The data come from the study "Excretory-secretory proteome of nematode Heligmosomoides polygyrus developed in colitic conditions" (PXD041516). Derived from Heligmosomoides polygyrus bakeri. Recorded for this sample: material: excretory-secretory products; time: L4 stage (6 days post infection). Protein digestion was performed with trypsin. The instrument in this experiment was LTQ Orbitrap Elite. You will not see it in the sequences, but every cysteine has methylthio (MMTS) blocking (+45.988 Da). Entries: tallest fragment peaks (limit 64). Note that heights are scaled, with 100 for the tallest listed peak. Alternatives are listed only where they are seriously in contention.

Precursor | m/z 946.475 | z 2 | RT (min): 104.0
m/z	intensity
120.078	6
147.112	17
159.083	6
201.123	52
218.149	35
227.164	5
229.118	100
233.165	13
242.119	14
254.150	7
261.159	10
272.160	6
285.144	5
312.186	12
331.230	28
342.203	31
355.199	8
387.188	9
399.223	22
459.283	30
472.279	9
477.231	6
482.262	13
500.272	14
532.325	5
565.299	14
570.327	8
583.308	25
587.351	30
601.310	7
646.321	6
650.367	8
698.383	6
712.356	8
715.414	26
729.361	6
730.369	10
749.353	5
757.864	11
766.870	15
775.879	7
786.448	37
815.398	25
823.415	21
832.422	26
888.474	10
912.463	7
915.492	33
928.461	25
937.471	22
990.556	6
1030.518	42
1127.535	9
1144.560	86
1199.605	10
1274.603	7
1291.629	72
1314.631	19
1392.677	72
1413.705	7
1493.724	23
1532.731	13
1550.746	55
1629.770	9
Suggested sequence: DLLGTTFNDEAQQQLAK 99%
PTMs: none
Elemental formula: C81H130N22O30
Theoretical neutral mass: 1890.9323 Da
Intensity explained: 76%
Bond coverage: 14 of 16
Protein match: GLOBIN domain-containing protein (HPBE_LOCUS21819, A0A183GH14)
Taxon: Heligmosomoides polygyrus
Observed mass: 1890.935 Da
Termini: one end was not made by the enzyme
Assigned peaks:
mz,ion
229.118,b2
1144.560,y10
1392.677,y12
1291.629,y11
1550.746,y14
201.123,a2
1030.518,y9
786.448,y7
218.149,y2
915.492,y8
342.203,b3
587.351,y5
331.230,y3
715.414,y6
832.422,y15²⁺
583.308,b6-H2O
1493.724,y13
399.223,b4
937.471,precursor-H2O²⁺
823.415,y15-H2O²⁺
147.112,y1
766.870,y14-H2O²⁺
500.272,b5
482.262,b5-H2O
1532.731,y14-H2O
730.369,b7-H2O
1127.535,y10-NH3
472.279,a5
570.327,y5-NH3
775.879,y14²⁺
1274.603,y11-NH3
254.150,LGT-H2O internal
272.160,LGT internal
646.321,y11²⁺
698.383,y6-NH3